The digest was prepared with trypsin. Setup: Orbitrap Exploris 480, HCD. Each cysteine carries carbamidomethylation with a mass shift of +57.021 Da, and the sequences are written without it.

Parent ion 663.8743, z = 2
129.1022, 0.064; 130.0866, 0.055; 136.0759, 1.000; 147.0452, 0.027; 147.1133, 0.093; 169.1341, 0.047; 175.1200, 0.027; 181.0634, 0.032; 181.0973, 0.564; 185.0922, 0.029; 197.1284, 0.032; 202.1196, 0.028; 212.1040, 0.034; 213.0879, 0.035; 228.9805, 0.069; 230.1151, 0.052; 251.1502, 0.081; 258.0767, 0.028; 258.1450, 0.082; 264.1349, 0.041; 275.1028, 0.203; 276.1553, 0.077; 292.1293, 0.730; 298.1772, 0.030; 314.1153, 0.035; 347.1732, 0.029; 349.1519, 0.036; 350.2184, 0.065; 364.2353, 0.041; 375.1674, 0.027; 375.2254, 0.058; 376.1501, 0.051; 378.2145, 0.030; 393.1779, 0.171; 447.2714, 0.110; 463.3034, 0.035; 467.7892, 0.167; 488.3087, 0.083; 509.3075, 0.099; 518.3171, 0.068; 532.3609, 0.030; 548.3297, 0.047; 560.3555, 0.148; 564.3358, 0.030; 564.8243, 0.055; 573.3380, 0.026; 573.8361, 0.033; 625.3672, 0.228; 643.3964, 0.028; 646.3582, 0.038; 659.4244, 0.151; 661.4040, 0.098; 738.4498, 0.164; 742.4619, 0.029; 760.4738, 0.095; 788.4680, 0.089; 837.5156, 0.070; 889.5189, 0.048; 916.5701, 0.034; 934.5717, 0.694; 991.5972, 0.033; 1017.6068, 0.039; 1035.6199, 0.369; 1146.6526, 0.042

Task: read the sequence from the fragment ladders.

The precursor appears at m/z 663.8743 with charge 2+; its neutral mass is 1325.734 Da.

y-ion ladder, read starting at the C-terminus, from H2O plus a proton (19.018):
y1 147.1133: +128.0955 = K
y2 276.1553: +129.0420 = E
y3 375.2254: +99.0701 = V
y4 488.3087: +113.0833 = L/I
y5 625.3672: +137.0585 = H
y6 738.4498: +113.0826 = L/I
y7 837.5156: +99.0658 = V
y8 934.5717: +97.0561 = P
y9 1035.6199: +101.0482 = T
MH+ - last y ion: 291.12 = a gap that could be Q + Y

The b series is read from the N-terminus and starts from a proton (1.007):
b2 292.1293: +291.1220 = a gap that could be Q + Y
b3 393.1779: +101.0486 = T

These steps get as far as <291.1220>TPVLHLVEK, leaving the gaps open. I and L are not distinguished.

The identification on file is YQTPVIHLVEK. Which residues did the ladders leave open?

The gap of 291.1220 is YQ, calculated 291.122.
Peptide mass: 1325.734 Da (calculated).

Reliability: 0.99
Peak identities: 129.1022: y1-H2O, 130.0866: y1-NH3, 136.0759: Y immonium, 147.1133: y1, 169.1341: internal PV-CO, 197.1284: internal PV, 202.1196: internal QT-CO, 212.1040: internal QT-H2O, 230.1151: internal QT, 251.1502: internal IH, 258.1450: y2-H2O, 264.1349: a2, 275.1028: b2-NH3, 276.1553: y2, 292.1293: b2, 298.1772: internal TPV, 350.2184: internal VIH, 364.2353: internal IHL, 375.1674: b3-H2O, 375.2254: y3, 376.1501: b3-NH3, 393.1779: b3, 447.2714: internal PVIH, 463.3034: internal VIHL, 467.7892: y8 2+, 488.3087: y4, 509.3075: y9-H2O 2+, 518.3171: y9 2+, 560.3555: internal PVIHL, 573.3380: y10-H2O 2+, 573.8361: y10-NH3 2+, 625.3672: y5, 659.4244: internal PVIHLV, 738.4498: y6, 837.5156: y7, 916.5701: y8-H2O, 934.5717: y8, 1017.6068: y9-H2O, 1035.6199: y9, 1146.6526: y10-NH3